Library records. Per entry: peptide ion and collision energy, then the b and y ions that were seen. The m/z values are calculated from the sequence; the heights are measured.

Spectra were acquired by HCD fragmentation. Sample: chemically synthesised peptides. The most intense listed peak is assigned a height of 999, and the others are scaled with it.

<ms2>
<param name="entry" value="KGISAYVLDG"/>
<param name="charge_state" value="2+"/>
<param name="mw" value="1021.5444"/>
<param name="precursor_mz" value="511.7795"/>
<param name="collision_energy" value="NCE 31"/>
<mz>191.066 299.208 304.150 310.674 360.208 386.240 457.277 620.340 719.409 832.493 947.520</mz>
<int>649 50 120 10 30 30 110 500 999 350 10</int>
<ion>"y2" "b3" "y3" "b6++" "b7++" "b4" "b5" "b6" "b7" "b8" "b9"</ion>
</ms2>

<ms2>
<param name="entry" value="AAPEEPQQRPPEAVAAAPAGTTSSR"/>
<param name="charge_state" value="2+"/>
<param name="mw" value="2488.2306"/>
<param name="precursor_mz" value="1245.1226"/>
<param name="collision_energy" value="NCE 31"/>
<mz>175.119 262.151 349.183 450.231 498.219 551.278 608.300 679.337 723.331 741.881 776.390 819.932 847.427 851.389 883.961 918.464 989.501 996.516 1007.490 1061.038 1088.569 1159.607 1174.085 1201.596 1209.604 1330.639 1385.702 1401.676 1482.755 1500.744 1571.781 1642.818 1713.855</mz>
<int>90 30 20 30 30 20 30 10 20 40 170 50 60 10 40 60 50 999 260 480 30 180 100 30 20 110 30 20 330 40 40 30 80</int>
<ion>"y1" "y2" "y3" "y4" "b5" "y5" "y6" "y7" "b7" "y16++" "y8" "y17++" "y9" "b8" "y18++" "y10" "y11" "y20++" "b9" "y21++" "y12" "y13" "y23++" "b11" "y24++" "b12" "y15" "b13" "y16" "b14" "b15" "b16" "b17"</ion>
</ms2>

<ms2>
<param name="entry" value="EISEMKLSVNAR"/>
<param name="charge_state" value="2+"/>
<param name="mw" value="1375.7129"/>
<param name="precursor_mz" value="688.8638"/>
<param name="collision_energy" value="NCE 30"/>
<mz>175.119 243.134 246.156 330.166 360.199 394.243 459.209 459.267 459.763 524.284 546.299 567.800 590.249 624.342 659.383 787.478 831.428 918.519 1047.562 1134.594</mz>
<int>94 219 62 62 125 94 156 125 156 31 749 624 62 156 999 624 94 437 156 437</int>
<ion>"y1" "b2" "y2" "b3" "y3" "y7++" "b4" "y4" "y8++" "y9++" "y5" "y10++" "b5" "y11++" "y6" "y7" "b7" "y8" "y9" "y10"</ion>
</ms2>

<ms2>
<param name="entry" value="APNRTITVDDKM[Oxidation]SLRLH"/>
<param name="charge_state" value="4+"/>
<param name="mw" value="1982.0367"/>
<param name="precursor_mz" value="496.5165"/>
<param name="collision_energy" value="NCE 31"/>
<mz>156.077 169.097 220.124 269.161 270.648 283.140 300.841 313.193 327.190 339.183 377.526 377.714 386.710 410.548 425.262 439.241 444.231 450.758 508.271 538.346 540.289 542.275 565.785 567.642 572.302 605.656 606.323 609.996 615.319 625.378 638.007 653.373 665.843 679.840 722.385 754.421 772.413 968.516 1083.543 1130.562</mz>
<int>999 75 21 75 118 32 21 634 75 86 32 75 86 75 107 43 118 215 365 43 247 21 516 32 86 516 236 21 376 322 719 183 548 32 21 107 140 21 21 21</int>
<ion>"y1" "b2" "b4++" "y2" "b5++" "b3" "y7+++" "y5++" "b6++" "y8+++" "y9+++" "b7++" "y6++" "y10+++" "y3" "b4" "y11+++" "y7++" "y8++" "y4" "b5" "b10++" "y9++" "y14+++" "b15+++" "y15+++" "b11++" "b16+++" "y10++" "y5" "y16+++" "b6" "y11++" "b12++" "y12++" "b7" "y6" "b9" "b10" "y9"</ion>
</ms2>

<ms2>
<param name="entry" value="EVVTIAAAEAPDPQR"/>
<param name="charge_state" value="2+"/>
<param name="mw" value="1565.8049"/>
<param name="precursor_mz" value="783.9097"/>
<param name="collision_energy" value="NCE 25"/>
<mz>175.119 229.118 328.187 400.230 429.234 542.318 612.310 613.356 620.320 669.854 683.347 684.393 755.430 812.390 883.427 954.464 1025.501 1138.585 1239.633 1338.701</mz>
<int>50 170 120 340 190 100 679 160 20 30 460 140 120 430 629 629 999 180 220 50</int>
<ion>"y1" "b2" "b3" "y3" "b4" "b5" "y5" "b6" "y12++" "y13++" "y6" "b7" "b8" "y7" "y8" "y9" "y10" "y11" "y12" "y13"</ion>
</ms2>

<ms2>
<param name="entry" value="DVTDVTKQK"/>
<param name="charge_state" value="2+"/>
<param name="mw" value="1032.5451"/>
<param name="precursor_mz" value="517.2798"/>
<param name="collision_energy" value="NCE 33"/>
<mz>147.113 215.103 275.171 302.195 316.150 359.708 403.266 410.232 431.177 459.766 504.314 530.246 603.382 631.293 718.409 819.457 887.447</mz>
<int>82 442 98 33 147 33 131 459 98 82 295 33 279 16 393 999 33</int>
<ion>"y1" "b2" "y2" "y5++" "b3" "y6++" "y3" "y7++" "b4" "y8++" "y4" "b5" "y5" "b6" "y6" "y7" "b8"</ion>
</ms2>

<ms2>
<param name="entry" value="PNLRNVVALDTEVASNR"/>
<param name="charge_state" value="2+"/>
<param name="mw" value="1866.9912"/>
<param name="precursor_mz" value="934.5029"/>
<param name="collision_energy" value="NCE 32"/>
<mz>175.119 212.103 289.162 325.187 447.231 481.288 546.299 661.857 694.399 776.390 793.468 828.955 891.417</mz>
<int>888 500 111 111 111 166 389 111 111 999 166 111 222</int>
<ion>"y1" "b2" "y2" "b3" "y4" "b4" "y5" "b12++" "b6" "y7" "b7" "y15++" "y8"</ion>
</ms2>

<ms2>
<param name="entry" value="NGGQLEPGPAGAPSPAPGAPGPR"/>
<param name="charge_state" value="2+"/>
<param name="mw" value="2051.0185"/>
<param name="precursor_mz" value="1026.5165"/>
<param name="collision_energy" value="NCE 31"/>
<mz>172.072 175.119 229.093 272.172 357.152 426.246 470.236 497.283 502.270 599.278 650.344 651.357 678.855 722.394 727.381 753.353 819.447 906.479 921.442 978.464 1003.532 1049.501 1074.569 1131.591 1202.628 1299.680 1356.702 1453.755 1582.797</mz>
<int>50 20 80 30 210 180 100 20 20 90 70 230 30 20 410 10 160 40 20 10 769 40 90 180 30 130 80 999 70</int>
<ion>"b2" "y1" "b3" "y2" "b4" "y4" "b5" "y5" "y11++" "b6" "y15++" "y7" "y16++" "y8" "y17++" "b8" "y9" "y10" "b10" "b11" "y11" "b12" "y12" "y13" "y14" "y15" "y16" "y17" "y18"</ion>
</ms2>

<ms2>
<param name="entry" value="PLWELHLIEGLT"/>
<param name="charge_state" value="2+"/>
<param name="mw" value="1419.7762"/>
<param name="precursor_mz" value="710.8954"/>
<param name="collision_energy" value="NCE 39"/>
<mz>120.066 211.144 233.150 388.708 397.223 419.214 445.250 501.792 526.266 532.298 594.824 639.350 651.366 776.409 782.441 889.493 1002.577 1131.620 1188.641 1210.647</mz>
<int>470 569 120 999 180 20 300 30 559 20 40 420 250 699 20 330 60 30 70 10</int>
<ion>"y1" "b2" "y2" "b6++" "b3" "y4" "b7++" "b8++" "b4" "y5" "b10++" "b5" "b11++" "b6" "y7" "b7" "b8" "b9" "b10" "y10"</ion>
</ms2>

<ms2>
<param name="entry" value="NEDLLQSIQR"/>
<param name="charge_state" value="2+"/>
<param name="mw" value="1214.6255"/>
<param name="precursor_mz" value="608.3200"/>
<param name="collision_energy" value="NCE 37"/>
<mz>175.119 244.093 303.178 359.120 416.262 472.204 503.294 585.288 631.352 744.436 857.520 972.547 1101.590</mz>
<int>390 919 250 869 150 120 699 20 999 889 440 679 30</int>
<ion>"y1" "b2" "y2" "b3" "y3" "b4" "y4" "b5" "y5" "y6" "y7" "y8" "y9"</ion>
</ms2>

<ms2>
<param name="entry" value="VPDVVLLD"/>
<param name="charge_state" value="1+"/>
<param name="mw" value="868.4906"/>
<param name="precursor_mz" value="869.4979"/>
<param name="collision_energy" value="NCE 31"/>
<mz>197.128 247.129 312.155 411.224 459.281 510.292 623.376 736.460 770.429</mz>
<int>50 40 789 999 10 519 290 50 30</int>
<ion>"b2" "y2" "b3" "b4" "y4" "b5" "b6" "b7" "y7"</ion>
</ms2>

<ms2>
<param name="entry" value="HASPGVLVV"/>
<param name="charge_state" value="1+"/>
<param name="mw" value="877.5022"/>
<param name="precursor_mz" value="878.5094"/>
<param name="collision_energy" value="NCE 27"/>
<mz>209.103 296.135 330.239 393.188 450.210 549.278 583.381 662.362 670.413 741.451 761.430</mz>
<int>120 230 20 20 40 400 999 490 450 20 759</int>
<ion>"b2" "b3" "y3" "b4" "b5" "b6" "y6" "b7" "y7" "y8" "b8"</ion>
</ms2>

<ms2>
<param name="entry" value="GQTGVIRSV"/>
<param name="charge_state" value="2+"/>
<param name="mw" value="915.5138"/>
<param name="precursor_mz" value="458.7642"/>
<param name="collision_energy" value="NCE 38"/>
<mz>118.086 186.087 205.118 287.135 361.219 474.303 573.372 630.393 731.441</mz>
<int>20 450 50 50 270 769 290 889 999</int>
<ion>"y1" "b2" "y2" "b3" "y3" "y4" "y5" "y6" "y7"</ion>
</ms2>

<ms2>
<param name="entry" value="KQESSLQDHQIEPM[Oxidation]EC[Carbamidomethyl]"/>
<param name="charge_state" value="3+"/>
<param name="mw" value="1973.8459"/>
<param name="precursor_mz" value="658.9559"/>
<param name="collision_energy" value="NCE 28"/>
<mz>179.048 257.161 308.091 386.203 455.126 527.252 552.179 560.267 591.281 647.823 673.352 712.344 760.871 834.388 898.910 916.437 1053.496 1181.555 1294.639 1423.681</mz>
<int>609 20 110 30 30 50 340 20 240 240 30 999 80 300 220 50 50 20 40 110</int>
<ion>"y1" "b2" "y2" "b3" "y3" "b9++" "y4" "b5" "b10++" "b11++" "b6" "b12++" "b13++" "b14++" "b15++" "b8" "b9" "b10" "b11" "b12"</ion>
</ms2>